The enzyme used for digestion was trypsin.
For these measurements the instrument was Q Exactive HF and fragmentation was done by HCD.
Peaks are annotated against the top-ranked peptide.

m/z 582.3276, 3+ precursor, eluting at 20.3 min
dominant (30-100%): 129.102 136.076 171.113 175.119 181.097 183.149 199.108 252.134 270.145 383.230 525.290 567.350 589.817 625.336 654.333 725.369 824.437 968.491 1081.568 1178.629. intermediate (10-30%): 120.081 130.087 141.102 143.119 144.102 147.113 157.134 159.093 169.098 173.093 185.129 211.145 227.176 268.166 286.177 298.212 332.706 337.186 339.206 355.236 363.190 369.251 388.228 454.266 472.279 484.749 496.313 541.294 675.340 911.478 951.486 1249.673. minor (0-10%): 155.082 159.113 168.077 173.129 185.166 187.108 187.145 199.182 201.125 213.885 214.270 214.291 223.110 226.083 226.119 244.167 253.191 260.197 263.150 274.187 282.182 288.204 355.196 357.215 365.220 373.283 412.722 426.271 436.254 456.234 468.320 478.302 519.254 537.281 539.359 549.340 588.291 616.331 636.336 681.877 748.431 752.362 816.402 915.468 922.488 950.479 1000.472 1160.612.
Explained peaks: 141.102 -> int(AP-CO), 155.082 -> int(TA-H2O), 157.134 -> int(AL-CO), 159.113 -> int(SV-CO), 169.098 -> int(AP), 171.113 -> a2, 173.093 -> int(TA), 175.119 -> y1, 181.097 -> b2-H2O, 183.149 -> int(PL-CO), 185.129 -> int(AL), 187.108 -> int(SV), 199.108 -> b2, 199.182 -> int(LL-CO), 211.145 -> int(PL), 227.176 -> int(LL), 252.134 -> b3-H2O, 263.150 -> y4++, 268.166 -> int(PLG), 270.145 -> b3, 274.187 -> y2, 282.182 -> int(LAP), 286.177 -> int(TAL), 298.212 -> int(ALL), 355.196 -> int(PLGS), 355.236 -> a4, 357.215 -> int(LGSV), 363.190 -> y6++, 365.220 -> b4-H2O, 369.251 -> int(ALLA), 383.230 -> b4, 388.228 -> y3, 412.722 -> y7++, 454.266 -> int(PLGSV), 456.234 -> y8++, 468.320 -> a5, 478.302 -> b5-H2O, 484.749 -> y9++, 496.313 -> b5, 525.290 -> y4, 539.359 -> a6, 541.294 -> y10++, 549.340 -> b6-H2O, 567.350 -> b6, 589.817 -> y11++, 616.331 -> y12-H2O++, 625.336 -> y12++, 654.333 -> y5, 681.877 -> y13++, 725.369 -> y6, 824.437 -> y7, 911.478 -> y8, 950.479 -> y9-H2O, 951.486 -> y9-H2O 13C, 968.491 -> y9, 1081.568 -> y10, 1160.612 -> y11-H2O, 1178.629 -> y11, 1249.673 -> y12
First choice: PTALLAPLGSVAEHNVR
Match probability: 99%
Mods: none
Formula: C77H129N23O23
Mass error: -1.3 ppm
Share of listed intensity explained: 77%
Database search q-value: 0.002
Order taken from the database: P1-T2